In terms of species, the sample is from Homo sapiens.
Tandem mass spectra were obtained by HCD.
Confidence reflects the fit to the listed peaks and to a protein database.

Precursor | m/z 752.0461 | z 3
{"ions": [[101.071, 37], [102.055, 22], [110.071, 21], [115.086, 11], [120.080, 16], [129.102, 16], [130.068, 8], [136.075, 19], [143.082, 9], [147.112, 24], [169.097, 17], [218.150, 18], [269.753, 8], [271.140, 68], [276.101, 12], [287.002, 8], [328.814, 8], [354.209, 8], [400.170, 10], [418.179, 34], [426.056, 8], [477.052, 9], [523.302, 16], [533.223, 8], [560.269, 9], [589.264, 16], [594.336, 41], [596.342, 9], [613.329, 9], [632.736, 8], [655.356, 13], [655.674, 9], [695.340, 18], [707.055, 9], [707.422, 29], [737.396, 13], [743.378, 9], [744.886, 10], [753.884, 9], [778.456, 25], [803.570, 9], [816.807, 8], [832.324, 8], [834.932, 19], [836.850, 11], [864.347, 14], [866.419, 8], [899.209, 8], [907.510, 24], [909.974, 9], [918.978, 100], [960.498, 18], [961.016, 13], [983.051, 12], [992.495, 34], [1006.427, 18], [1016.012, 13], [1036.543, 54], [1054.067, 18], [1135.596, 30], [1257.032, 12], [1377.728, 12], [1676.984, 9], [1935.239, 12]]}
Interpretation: AAQM[Oxidation]PAYQELVEEAIAYGRK
Confidence: 99%
Formula: C99H156N26O32S
Bonds covered: 14 of 19
From protein: Transaldolase (TALDO1, P37837)
Protein's organism: Homo sapiens
Precursor neutral mass: 2253.116 Da
Residues whose order the peaks leave open: P5-A6, Y7-Q8, Y17-R19
Fragment matches: 147.112 y1+ | 523.302 y4+ | 594.336 y5+ | 707.422 y6+ | 354.209 y6++ | 778.456 y7+ | 907.510 y8+ | 1036.543 y9+ | 1135.596 y10+ | 1377.728 y12+ | 834.932 y14++ | 918.978 y16++ | 992.495 y17++ | 143.082 b2+ | 271.140 b3+ | 418.179 b4+ | 1006.427 b9+ | 129.102 y1-H2O+ | 744.886 y13-NH3++ | 909.974 y16-H2O++ | 960.498 y17-CH4SO++ | 400.170 b4-H2O+ | 115.086 a2+ | 169.097 internal PA | 276.101 internal QM[Oxidation] | 589.264 internal PAYQE | 101.071 Imm-Q | 102.055 Imm-E | 136.075 Imm-Y